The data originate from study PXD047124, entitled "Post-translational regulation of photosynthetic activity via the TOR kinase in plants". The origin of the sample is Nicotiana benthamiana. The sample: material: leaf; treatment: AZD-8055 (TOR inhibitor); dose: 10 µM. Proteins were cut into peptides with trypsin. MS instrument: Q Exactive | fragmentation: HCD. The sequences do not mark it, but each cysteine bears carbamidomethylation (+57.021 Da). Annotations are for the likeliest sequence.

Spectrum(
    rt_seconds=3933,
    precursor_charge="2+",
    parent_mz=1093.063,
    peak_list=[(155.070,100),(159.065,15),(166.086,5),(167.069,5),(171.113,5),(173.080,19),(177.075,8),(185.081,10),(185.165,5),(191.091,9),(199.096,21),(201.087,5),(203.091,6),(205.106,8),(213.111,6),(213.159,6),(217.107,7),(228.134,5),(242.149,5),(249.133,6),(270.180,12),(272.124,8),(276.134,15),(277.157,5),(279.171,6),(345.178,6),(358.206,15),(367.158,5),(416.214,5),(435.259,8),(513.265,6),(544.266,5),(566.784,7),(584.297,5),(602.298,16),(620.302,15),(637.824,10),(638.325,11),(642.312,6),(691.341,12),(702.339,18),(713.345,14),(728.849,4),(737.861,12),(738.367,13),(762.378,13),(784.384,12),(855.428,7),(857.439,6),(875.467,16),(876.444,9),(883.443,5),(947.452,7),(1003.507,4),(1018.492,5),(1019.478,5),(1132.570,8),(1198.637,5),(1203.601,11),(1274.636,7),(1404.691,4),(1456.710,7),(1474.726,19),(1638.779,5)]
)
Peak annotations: 166.086 (y1 +F); 279.171 (y2 +L); 435.259 (y4 +VG); 276.134 (b2 +FQ); 620.302 (b6); 691.341 (b7 +A); 762.378 (b8 +A); 875.467 (b9 +L); 1003.507 (b10 +Q); 1132.570 (b11 +E); 1203.601 (b12 +A); 1274.636 (b13 +A); 1474.726 (b15 +EA); 602.298 (b6-H2O); 857.439 (b9-H2O); 1456.710 (b15-H2O); 242.149 (internal AVA); 270.180 (internal LVG); 272.124 (internal EAA); 345.178 (internal SSAV)
Ranked matches:
#1 FQSSAVAALQEAAEAYLVGLF, 99%
Modified residues: none
Chemical formula: C101H153N23O31
Backbone bonds with an ion: 13 of 20
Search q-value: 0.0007
Precursor neutral mass: 2184.111 Da
Peptide ends: one end was not made by the enzyme
Order not fixed by the main ion series: F1-Q2, S3-V6, E14-A15, Y16-L17, V18-G19